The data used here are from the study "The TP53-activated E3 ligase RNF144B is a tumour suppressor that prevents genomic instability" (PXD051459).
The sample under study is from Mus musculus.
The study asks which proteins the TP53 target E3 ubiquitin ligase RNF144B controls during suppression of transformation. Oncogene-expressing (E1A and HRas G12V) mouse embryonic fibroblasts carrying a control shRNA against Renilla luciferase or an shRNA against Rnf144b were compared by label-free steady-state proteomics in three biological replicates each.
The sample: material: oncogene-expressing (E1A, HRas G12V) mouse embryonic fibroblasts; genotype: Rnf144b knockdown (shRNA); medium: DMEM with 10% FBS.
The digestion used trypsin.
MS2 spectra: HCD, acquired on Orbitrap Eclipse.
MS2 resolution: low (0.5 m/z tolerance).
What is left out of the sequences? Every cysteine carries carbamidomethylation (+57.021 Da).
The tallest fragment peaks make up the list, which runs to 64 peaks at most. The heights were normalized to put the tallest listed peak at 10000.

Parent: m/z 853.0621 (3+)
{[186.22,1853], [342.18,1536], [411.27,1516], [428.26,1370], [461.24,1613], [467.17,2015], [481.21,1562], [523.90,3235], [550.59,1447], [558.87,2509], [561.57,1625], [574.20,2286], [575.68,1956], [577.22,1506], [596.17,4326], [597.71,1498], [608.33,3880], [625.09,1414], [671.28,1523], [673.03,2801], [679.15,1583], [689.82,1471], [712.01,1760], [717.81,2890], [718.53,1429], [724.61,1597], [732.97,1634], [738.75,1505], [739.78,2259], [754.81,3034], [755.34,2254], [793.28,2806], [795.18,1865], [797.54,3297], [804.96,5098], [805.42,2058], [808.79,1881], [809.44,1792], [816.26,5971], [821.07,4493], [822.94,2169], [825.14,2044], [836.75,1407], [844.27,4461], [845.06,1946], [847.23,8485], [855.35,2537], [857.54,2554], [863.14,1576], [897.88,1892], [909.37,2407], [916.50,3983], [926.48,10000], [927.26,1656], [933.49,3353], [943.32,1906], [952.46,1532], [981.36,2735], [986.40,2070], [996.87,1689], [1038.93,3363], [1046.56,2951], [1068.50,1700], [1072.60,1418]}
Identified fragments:
805.42,y6
933.49,y7 +Q
1046.56,y8 +L
523.90,y8 2+
816.26,y14 2+
981.36,y18 2+
1038.93,y19 2+ +N[+0.9840]
481.21,b4
596.17,b5 +N[+0.9840]
797.54,b8 +GGS
926.48,b9 +E
909.37,b9-NH3
712.01,b14-H2O 2+
847.23,precursor-H2O 3+
Suggested sequence: NRPLN[+0.9840]GGSEPESNSALQEDEREK
ID confidence: 98%
Could also be: nothing close
PTMs: deamidation on N5; Molecular formula: C102H165N33O44; Backbone bonds with an ion: 7 of 22; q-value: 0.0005; Protein match: Nibrin (Nbn, Q9R207); Observed mass: 2556.164 Da; Order not fixed by the main ion series: N1-L4, G6-S8, P10-A15, E18-K23